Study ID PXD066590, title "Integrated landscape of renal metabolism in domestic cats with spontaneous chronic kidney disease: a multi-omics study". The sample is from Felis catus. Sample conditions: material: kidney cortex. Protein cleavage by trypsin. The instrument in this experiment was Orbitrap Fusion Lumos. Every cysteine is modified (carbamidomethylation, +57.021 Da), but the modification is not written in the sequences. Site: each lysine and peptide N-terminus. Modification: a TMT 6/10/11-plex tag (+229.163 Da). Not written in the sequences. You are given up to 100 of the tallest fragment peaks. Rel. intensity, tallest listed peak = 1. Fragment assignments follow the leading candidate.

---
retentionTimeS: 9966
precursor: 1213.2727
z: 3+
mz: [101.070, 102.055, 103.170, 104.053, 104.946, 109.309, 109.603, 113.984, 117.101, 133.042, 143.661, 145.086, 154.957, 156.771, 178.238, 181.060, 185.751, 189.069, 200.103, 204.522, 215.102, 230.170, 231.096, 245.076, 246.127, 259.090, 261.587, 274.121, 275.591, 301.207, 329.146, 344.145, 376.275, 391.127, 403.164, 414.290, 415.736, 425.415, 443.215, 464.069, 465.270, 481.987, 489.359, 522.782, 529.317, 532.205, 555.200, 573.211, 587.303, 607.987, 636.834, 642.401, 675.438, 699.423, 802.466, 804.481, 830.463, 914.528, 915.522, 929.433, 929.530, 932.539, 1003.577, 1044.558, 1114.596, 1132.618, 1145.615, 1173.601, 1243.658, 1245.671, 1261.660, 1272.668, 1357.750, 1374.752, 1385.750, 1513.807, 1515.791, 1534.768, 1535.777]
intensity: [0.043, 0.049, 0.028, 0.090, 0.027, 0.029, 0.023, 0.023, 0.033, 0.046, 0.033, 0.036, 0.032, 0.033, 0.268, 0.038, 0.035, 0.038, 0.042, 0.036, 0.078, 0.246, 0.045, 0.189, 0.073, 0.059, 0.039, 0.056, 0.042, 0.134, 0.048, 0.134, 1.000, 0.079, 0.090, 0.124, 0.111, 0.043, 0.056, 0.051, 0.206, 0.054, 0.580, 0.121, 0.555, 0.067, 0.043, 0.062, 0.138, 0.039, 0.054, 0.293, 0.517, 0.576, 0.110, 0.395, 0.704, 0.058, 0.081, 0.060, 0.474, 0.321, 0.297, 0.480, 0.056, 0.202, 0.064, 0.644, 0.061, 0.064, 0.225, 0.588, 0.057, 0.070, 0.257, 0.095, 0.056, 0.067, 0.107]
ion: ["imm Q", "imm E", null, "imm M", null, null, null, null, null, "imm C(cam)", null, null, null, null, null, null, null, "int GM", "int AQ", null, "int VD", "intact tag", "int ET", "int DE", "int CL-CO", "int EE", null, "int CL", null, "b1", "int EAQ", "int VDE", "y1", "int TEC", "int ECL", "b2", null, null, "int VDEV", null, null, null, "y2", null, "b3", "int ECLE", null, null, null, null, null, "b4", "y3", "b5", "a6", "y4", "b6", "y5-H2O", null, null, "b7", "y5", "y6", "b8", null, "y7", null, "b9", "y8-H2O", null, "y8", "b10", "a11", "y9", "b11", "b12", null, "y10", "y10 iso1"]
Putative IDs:
1. ALDIGMVDEVLQSSGETECLEEAQEWLK [0.99]
Chemical formula: C151[13C]8H255N35[15N]2O55S2
Calculated monoisotopic mass: 3636.7945 Da
Share of listed intensity explained: 84%
Bond coverage: 22 of 27
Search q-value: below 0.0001
From protein: Ethylmalonyl-CoA decarboxylase (ECHDC1, A0ABI7XGP5)
Position in protein: 223-250
Taxon: Felis catus
Stretches of unproven order: S13-E18